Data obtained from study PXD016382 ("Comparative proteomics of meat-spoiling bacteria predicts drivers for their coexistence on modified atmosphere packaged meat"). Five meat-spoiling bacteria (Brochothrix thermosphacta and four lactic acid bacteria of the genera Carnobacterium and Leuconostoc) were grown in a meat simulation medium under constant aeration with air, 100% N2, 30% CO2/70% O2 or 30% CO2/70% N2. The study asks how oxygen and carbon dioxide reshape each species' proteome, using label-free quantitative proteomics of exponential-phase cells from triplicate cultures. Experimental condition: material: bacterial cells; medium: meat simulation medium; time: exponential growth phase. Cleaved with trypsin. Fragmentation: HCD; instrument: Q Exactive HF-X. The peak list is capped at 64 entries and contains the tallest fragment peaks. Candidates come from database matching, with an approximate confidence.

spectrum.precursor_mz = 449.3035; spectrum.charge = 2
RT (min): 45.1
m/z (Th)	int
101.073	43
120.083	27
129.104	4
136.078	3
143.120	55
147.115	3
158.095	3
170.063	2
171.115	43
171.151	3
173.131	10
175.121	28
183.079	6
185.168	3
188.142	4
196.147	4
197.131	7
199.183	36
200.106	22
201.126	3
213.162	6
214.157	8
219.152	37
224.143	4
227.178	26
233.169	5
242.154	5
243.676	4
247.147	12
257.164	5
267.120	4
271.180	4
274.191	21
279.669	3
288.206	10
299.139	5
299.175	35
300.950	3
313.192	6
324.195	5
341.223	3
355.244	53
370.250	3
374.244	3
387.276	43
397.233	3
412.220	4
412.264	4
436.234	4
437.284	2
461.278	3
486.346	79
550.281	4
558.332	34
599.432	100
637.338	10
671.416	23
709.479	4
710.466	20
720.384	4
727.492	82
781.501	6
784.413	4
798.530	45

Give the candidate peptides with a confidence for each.
1. VAQLVLVR	0.99

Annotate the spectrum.
101.073: imm(Q), 143.120: a2, 158.095: y1-NH3, 171.115: b2, 175.121: y1, 185.168: internal-LV-CO, 200.106: internal-AQ, 213.162: internal-LV, 214.157: internal-QL-CO, 242.154: internal-QL, 243.676: y4++, 257.164: y2-NH3, 271.180: a3, 274.191: y2, 299.175: b3, 313.192: internal-AQL, 341.223: internal-QLV, 370.250: y3-NH3, 387.276: y3, 412.264: b4, 486.346: y4, 599.432: y5, 710.466: y6-NH3, 727.492: y6, 781.501: y7-NH3, 798.530: y7
Probable second peptide in the scan: IIIPSNLK/2 at m/z 449.30, with 147.115: y1, 227.178: b2, 374.244: y3, 461.278: y4, 558.332: y5, 671.416: y6